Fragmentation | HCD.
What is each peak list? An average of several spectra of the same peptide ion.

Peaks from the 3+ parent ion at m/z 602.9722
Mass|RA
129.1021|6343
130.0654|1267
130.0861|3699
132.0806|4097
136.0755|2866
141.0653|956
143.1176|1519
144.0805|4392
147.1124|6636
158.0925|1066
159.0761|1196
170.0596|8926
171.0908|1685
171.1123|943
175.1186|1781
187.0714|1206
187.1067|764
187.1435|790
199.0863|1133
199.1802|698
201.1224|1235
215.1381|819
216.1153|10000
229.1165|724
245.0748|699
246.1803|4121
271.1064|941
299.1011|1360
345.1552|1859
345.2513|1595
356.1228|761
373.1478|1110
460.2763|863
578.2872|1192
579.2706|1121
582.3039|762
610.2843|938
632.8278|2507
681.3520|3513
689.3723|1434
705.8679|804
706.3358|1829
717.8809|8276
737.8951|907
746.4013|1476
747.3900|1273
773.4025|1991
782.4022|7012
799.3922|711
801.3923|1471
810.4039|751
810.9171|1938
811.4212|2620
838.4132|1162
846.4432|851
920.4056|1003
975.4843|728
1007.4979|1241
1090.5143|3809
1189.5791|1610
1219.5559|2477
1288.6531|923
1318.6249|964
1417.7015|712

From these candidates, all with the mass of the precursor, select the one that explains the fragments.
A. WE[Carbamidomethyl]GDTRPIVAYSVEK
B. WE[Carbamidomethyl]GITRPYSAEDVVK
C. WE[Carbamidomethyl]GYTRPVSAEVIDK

Option B, WE[Carbamidomethyl]GITRPYSAEDVVK. Looking at matched b and y ions, we get 5 for A, 12 for B and 6 for C.

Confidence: probable
Close rivals: [Carbamidomethyl]-WEGITRPYSAEDVVK - unlikely
Matched peaks (first sequence): 717.8809 (y13++), 782.4022 (b6-H2O), 147.1124 (y1), 129.1021 (y1-H2O), 246.1803 (y2), 130.0861 (y1-NH3), 136.0755 (imm Y), 811.4212 (y14++ isotope), 632.8278 (y11++), 810.9171 (y14++), 345.1552 (a2), 345.2513 (y3), 689.3723 (y12++), 747.3900 (y7), 1007.4979 (y9), 373.1478 (b2), 460.2763 (y4), 582.3039 (y10++)